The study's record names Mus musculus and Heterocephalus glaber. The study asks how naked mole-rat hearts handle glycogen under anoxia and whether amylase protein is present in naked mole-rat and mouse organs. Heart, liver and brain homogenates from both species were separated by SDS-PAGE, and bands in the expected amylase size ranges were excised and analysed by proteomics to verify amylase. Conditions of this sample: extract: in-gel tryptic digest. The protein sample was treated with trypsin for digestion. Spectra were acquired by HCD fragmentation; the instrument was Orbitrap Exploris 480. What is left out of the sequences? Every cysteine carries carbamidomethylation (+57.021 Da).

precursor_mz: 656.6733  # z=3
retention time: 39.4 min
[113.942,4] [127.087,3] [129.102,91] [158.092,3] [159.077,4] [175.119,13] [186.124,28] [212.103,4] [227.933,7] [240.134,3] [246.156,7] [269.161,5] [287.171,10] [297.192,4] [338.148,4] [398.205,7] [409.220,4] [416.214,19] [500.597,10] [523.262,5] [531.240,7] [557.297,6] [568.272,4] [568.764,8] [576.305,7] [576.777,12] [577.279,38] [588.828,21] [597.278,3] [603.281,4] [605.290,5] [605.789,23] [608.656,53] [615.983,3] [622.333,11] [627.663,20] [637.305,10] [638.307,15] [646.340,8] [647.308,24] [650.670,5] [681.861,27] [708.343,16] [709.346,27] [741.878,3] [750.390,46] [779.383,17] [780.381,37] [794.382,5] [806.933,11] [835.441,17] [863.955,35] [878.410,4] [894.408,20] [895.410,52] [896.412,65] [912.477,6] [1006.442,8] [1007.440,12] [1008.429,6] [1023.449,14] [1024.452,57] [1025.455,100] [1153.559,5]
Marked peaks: 175.119 y1+ +R; 622.333 y6+; 794.382 y8+ +GD; 588.828 y11++ +LLR; 646.340 y12++ +D; 681.861 y13++ +A; 750.390 y14++ +H; 806.933 y15++ +L; 835.441 y16++ +G; 863.955 y17++ +G; 576.305 y17+++; 912.477 y18++ +P; 608.656 y18+++; 627.663 y19+++ +G; 158.092 y1-NH3+; 741.878 y14-NH3++; 338.148 b5-H2O+; 650.670 parent-H2O+++; 212.103 int(GPG)
First choice: SGPGGLHADLLRGDSFVGGR [0.99]
Modifications: none
Chemical formula: C84H134N28O27
Calculated monoisotopic mass: 1966.9973 Da
Explained intensity: 27%
Backbone bonds with an ion: 12 of 19
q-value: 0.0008
From protein: Succinate-semialdehyde dehydrogenase, mitochondrial (Aldh5a1, Q8BWF0)
Protein positions: 37-56
Protein's organism: Mus musculus
Neutral mass: 1966.998 Da
Residues whose order the peaks leave open: L10-R12, G13-D14, S15-G19